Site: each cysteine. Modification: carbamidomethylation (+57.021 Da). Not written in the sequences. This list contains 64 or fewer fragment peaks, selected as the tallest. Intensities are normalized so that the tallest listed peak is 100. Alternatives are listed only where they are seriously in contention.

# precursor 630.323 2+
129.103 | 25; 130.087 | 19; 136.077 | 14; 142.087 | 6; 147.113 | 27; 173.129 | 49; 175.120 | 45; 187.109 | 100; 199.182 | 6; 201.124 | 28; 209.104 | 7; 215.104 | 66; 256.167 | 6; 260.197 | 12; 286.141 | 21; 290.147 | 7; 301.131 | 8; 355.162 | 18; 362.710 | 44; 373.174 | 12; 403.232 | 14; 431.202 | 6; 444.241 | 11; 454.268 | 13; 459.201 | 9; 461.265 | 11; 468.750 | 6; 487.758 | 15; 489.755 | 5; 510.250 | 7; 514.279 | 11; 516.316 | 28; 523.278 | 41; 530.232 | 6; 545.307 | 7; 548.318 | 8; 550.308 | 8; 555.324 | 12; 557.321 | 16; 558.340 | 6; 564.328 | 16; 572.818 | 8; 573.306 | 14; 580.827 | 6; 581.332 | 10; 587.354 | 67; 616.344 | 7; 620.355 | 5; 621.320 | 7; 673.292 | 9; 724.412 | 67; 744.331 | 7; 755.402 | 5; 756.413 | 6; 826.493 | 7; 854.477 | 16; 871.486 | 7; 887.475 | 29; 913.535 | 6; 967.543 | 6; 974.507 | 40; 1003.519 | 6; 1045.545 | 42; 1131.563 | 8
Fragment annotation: 187.109: a2, 587.354: y5, 724.412: y6, 215.104: b2, 175.120: y1, 362.710: y6++, 1045.545: y9, 523.278: y9++, 974.507: y8, 887.475: y7, 516.316: y4, 286.141: b3, 355.162: b4-H2O, 487.758: y8++, 136.077: immonium Y, 403.232: y3, 373.174: b4, 444.241: y7++, 459.201: internal ASYH, 673.292: b6, 572.818: y10++, 301.131: internal YH, 290.147: y2, 209.104: internal HA, 744.331: b7, 621.320: parent-H2O++
Candidate: DVASYHALLDR
Confidence: 0.99
Explained intensity: 64% | Protein match: Phakinin (BFSP2, Q13515) | Protein positions: 401-411

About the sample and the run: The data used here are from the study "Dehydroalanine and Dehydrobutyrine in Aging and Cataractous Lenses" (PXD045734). Species of origin: Homo sapiens. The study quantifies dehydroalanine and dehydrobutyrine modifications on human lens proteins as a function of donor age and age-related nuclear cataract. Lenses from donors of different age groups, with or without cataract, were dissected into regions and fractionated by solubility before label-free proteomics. Sample details: material: lens fiber cells; extract: urea-insoluble fraction; lens region: outer nucleus. Peptides were produced with trypsin as the protease. Instrument: Q Exactive; fragmentation: HCD.